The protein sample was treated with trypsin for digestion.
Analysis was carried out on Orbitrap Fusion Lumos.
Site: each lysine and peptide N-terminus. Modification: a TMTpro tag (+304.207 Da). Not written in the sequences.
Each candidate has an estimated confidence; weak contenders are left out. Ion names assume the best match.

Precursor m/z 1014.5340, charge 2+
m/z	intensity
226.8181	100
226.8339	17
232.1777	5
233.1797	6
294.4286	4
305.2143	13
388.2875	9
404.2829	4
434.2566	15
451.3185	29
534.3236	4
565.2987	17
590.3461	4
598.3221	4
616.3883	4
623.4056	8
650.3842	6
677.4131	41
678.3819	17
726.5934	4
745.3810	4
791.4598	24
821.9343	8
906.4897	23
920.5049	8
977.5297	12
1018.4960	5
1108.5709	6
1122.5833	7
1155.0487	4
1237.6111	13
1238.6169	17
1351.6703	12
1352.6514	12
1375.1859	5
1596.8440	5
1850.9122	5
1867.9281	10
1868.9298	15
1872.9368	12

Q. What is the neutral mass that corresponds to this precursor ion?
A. 2027.053 Da, the result of (m/z minus 1.00728) times 2.

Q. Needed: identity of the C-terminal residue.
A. The residue is lysine (K).

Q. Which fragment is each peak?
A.
| m/z | ion |
|---|---|
| 451.32 | y1 |
| 677.41 | y3 |
| 920.50 | y5 |
| 1122.58 | y7 |
| 434.26 | b1 |
| 565.30 | b2 |
| 678.38 | b3 |
| 791.46 | b4 |
| 906.49 | b5 |
| 977.53 | b6 |
| 1108.57 | b7 |
| 1237.61 | b8 |
| 1351.67 | b9 |
| 650.38 | a3 |
| 305.21 | whole tag |
| 1238.62 | b8 13C |

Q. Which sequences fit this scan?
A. EMLLDAMENPEK, 0.99

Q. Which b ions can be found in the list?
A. b1, b2, b3, b4, b5, b6, b7, b8 and b9.

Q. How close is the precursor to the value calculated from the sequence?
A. The error is -1.5 ppm, given a calculated m/z of 1014.5355.

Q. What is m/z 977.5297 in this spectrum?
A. Ion b6 is the peak at m/z 977.5297: the first 6 residues (EMLLDA), charge 1+.